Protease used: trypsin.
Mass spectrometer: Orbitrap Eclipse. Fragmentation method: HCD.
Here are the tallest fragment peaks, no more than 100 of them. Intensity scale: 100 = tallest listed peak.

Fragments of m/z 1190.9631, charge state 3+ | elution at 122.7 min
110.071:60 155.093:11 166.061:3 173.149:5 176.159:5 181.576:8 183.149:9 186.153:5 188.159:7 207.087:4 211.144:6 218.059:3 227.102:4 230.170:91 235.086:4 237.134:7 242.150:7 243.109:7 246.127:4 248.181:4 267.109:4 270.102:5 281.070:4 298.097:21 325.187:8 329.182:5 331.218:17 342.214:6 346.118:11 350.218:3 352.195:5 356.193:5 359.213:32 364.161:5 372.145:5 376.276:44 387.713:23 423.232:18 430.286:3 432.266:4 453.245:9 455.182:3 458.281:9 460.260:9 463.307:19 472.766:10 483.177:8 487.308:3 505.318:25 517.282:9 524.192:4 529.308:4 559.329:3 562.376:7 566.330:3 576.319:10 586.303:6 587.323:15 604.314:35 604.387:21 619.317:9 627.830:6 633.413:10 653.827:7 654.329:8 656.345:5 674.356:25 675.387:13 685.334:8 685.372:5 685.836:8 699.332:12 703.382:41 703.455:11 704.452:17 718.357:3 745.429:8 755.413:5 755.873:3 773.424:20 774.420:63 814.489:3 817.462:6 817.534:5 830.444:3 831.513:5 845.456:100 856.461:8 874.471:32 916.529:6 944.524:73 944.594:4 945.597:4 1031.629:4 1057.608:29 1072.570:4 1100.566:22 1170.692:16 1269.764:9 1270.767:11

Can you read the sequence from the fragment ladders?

Given a precursor m/z of 1190.9631 and a charge of 3+, the neutral mass equals 3569.867 Da.

We read the y series from the C-terminus, starting from water plus a proton (19.018):
y1 376.276: +357.258 = K(+229.16)
y2 505.318: +129.042 = E
y3 604.387: +99.069 = V
y4 703.455: +99.068 = V
y5 831.513: +128.058 = Q
y6 944.594: +113.081 = L/I
y7 1031.629: +87.035 = S
How far from the last y ion to MH+? 2539.25 = a stretch that the mass alone does not identify

Reading the b ions from the N-terminus, with a proton (1.007) as the start:
b1 359.213: +358.206 = E with the terminal +229.16
b2 460.260: +101.047 = T
b3 517.282: +57.022 = G
b4 604.314: +87.032 = S
b5 703.382: +99.068 = V
b6 774.420: +71.038 = A
b7 845.456: +71.036 = A
b8 944.524: +99.068 = V
b9 1057.608: +113.084 = L/I
b10 1170.692: +113.084 = L/I
b11 1269.764: +99.072 = V

b 1269.764 plus y 1031.629 differs from the neutral mass plus two protons by 1270.49 = a stretch that the mass alone does not identify

Reading, N- to C-terminus: (+229.16)-ETGSVAAVLLV<1270.49>SLQVVEK(+229.16) (unresolved stretches are given as masses). Mass does not tell L from I, so L stands for either.

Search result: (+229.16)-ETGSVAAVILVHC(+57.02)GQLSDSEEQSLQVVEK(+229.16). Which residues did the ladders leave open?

Gap 1270.49 -> HC(+57.02)GQLSDSEEQ (1270.488)
Calculated mass 3569.865 Da; observed 3569.867 Da.

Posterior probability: 99%
Fragment ions:
- 110.071: H immonium
- 218.059: C(+57.02)G internal
- 230.170: cleaved tag
- 237.134: VH internal
- 242.150: QL internal
- 270.102: HC(+57.02)-CO internal
- 298.097: HC(+57.02) internal
- 329.182: QLS internal
- 331.218: a1+
- 346.118: C(+57.02)GQ internal
- 350.218: LVH internal
- 359.213: b1+
- 376.276: y1+
- 432.266: a2+
- 460.260: b2+
- 483.177: HC(+57.02)GQ internal
- 487.308: y2-H2O+
- 505.318: y2+
- 517.282: b3+
- 576.319: a4+
- 586.303: b4-H2O+
- 604.314: b4+
- 604.387: y3+
- 675.387: a5+
- 685.372: b5-H2O+
- 703.382: b5+
- 703.455: y4+
- 774.420: b6+
- 814.489: y5-NH3+
- 817.462: a7+
- 831.513: y5+
- 845.456: b7+
- 916.529: a8+
- 944.524: b8+
- 944.594: y6+
- 945.597: y6+ isotope
- 1031.629: y7+
- 1057.608: b9+
- 1170.692: b10+
- 1269.764: b11+
- 1270.767: b11+ isotope